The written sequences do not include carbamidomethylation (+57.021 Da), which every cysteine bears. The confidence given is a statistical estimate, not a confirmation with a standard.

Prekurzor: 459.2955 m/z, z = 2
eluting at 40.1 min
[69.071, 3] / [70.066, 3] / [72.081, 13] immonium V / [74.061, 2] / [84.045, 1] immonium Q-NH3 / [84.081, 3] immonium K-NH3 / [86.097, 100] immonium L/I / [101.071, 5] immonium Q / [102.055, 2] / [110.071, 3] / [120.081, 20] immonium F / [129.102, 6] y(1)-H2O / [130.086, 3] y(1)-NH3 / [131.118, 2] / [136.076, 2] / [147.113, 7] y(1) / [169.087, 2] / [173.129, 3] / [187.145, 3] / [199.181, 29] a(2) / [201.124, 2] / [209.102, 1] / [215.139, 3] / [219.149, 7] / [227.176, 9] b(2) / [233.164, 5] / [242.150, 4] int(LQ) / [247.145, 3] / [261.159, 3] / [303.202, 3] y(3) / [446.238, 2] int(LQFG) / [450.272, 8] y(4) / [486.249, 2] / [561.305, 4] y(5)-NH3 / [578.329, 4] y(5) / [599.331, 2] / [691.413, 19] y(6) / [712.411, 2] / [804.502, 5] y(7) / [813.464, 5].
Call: LLLQFGVK (prob. 99%)
Modifications: none; Calculated monoisotopic mass: 916.5746 Da; Precursor error: +2.0 ppm; Matched intensity: 81%; Bond coverage: 6 of 7; Protein match: Malic enzyme, NAD binding domain protein (ANACAC_02022, B0MEM7); Residues whose order the peaks leave open: G6-V7

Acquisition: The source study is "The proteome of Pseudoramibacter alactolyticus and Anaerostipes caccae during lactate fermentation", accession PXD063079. The study's record names Anaerostipes caccae and Pseudoramibacter alactolyticus. Proteins were subjected to digestion with trypsin. Fragmentation by HCD; spectra measured on Q Exactive.